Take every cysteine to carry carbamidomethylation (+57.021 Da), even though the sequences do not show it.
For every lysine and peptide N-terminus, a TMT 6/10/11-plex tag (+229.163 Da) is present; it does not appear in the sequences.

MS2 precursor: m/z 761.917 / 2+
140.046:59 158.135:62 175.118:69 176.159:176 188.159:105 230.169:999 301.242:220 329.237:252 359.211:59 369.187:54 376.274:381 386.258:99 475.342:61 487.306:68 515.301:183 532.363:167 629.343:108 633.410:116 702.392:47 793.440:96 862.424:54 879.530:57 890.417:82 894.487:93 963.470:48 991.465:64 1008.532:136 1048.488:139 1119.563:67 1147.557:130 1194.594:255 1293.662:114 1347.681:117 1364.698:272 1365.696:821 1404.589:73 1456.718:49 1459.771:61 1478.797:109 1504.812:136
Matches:
1) VGENTCTGVK - 0.99
Modifications: only the fixed ones | Calculated monoisotopic mass: 1521.8227 Da | Matched intensity: 61% | From protein: Integrin beta (NEMVEDRAFT_v1g80868, A7RGD5) | Protein positions: 380-389 | Species: Nematostella vectensis | Order not fixed by the main ion series: none
Assigned peaks:
140.046 59 unassigned
158.135 62 unassigned
175.118 69 unassigned
176.159 176 unassigned
188.159 105 unassigned
230.169 999 intact tag
301.242 220 a1
329.237 252 b1
359.211 59 unassigned
369.187 54 unassigned
376.274 381 y1
386.258 99 b2
475.342 61 y2
487.306 68 a3
515.301 183 b3
532.363 167 y3
629.343 108 b4
633.410 116 y4
702.392 47 unassigned
793.440 96 y5
862.424 54 a6
879.530 57 unassigned
890.417 82 b6
894.487 93 y6
963.470 48 a7
991.465 64 b7
1008.532 136 y7
1048.488 139 b8
1119.563 67 y8-H2O
1147.557 130 b9
1194.594 255 y9
1293.662 114 unassigned
1347.681 117 unassigned
1364.698 272 unassigned
1365.696 821 unassigned
1404.589 73 unassigned
1456.718 49 unassigned
1459.771 61 unassigned
1478.797 109 unassigned
1504.812 136 unassigned

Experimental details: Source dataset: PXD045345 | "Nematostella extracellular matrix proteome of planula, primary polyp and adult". Origin (species): Nematostella vectensis. The study defines the extracellular matrix proteome (matrisome) of the sea anemone Nematostella vectensis and how it changes across life stages. Decellularized mesoglea from planula larvae (3 dpf), primary polyps (10 dpf) and adults was analysed in biological triplicates by TMT9plex quantitative proteomics with high pH fractionation. Conditions of this sample: material: decellularized mesoglea (extracellular matrix). The protease used was trypsin. The data come from Q Exactive.